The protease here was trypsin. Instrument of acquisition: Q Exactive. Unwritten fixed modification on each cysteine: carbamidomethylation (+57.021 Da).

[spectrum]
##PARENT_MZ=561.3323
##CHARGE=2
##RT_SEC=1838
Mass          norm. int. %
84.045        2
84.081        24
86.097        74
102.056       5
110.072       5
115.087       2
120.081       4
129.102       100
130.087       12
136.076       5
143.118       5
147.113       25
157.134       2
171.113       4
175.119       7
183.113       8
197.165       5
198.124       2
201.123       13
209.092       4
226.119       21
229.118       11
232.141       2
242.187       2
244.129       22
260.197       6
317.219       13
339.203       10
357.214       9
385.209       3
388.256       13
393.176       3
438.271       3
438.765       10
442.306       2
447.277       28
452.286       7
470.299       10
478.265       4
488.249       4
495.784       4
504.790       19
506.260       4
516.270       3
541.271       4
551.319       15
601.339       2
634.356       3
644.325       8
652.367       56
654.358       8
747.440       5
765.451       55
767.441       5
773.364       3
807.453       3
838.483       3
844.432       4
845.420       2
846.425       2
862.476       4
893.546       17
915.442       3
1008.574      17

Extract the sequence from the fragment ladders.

The 2+ precursor at m/z 561.3323 corresponds to a neutral mass of 1120.650 Da.

y series from the C-terminal end, starting value H2O + H+ (19.018):
y1 147.113: +128.095 = K
y2 260.197: +113.084 = L/I
y3 317.219: +57.022 = G
y4 388.256: +71.037 = A
y5 551.319: +163.063 = Y
y6 652.367: +101.048 = T
y7 765.451: +113.084 = L/I
y8 893.546: +128.095 = K
y9 1008.574: +115.028 = D
Last y ion to whole peptide (MH+): 113.08 = L/I

The b ladder begins at 1.007 (a proton) and is read from the N-terminus:
b2 229.118: +228.111 = a mass that would fit D + L/I, or E + V, or M + P
b3 357.214: +128.096 = K
b4 470.299: +113.085 = L/I
b(n) 862.476: +392.177 = a gap of unknown composition
Whole peptide (MH+, less water) minus the last b ion: 241.17 = a mass that would fit K + L/I

Record: peptide IDKLTYAGLK, matched; mass 1120.649 Da, calculated. The masses do not tell L from I, so that choice is not read from the ladders.

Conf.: confident
Peak labels: {"imm(K-NH3)": 84.08, "imm(L/I)": 86.10, "y1-H2O": 129.10, "y1-NH3": 130.09, "imm(Y)": 136.08, "GL-CO internal": 143.12, "y1": 147.11, "GL internal": 171.11, "a2": 201.12, "b2": 229.12, "y2-H2O": 242.19, "DK internal": 244.13, "y2": 260.20, "y3": 317.22, "b3-H2O": 339.20, "b3": 357.21, "y4": 388.26, "TYAG internal": 393.18, "y8-H2O^2": 438.27, "y8-NH3^2": 438.77, "a4": 442.31, "y8^2": 447.28, "b4-H2O": 452.29, "b4": 470.30, "y9-H2O^2": 495.78, "y9^2": 504.79, "y5": 551.32, "y6-H2O": 634.36, "y6": 652.37, "y7-H2O": 747.44, "y7": 765.45, "b8": 862.48, "y8": 893.55, "y9": 1008.57}
Further peaks fit a co-eluting peptide: TGRPEIIAAEGAFHGR, 3+, precursor 561.30. Ions: y1 175.12, y2 232.14, y4 516.27, b5 541.27, y6 644.33, b6 654.36, b7 767.44, y7 773.36, b8 838.48, y9 915.44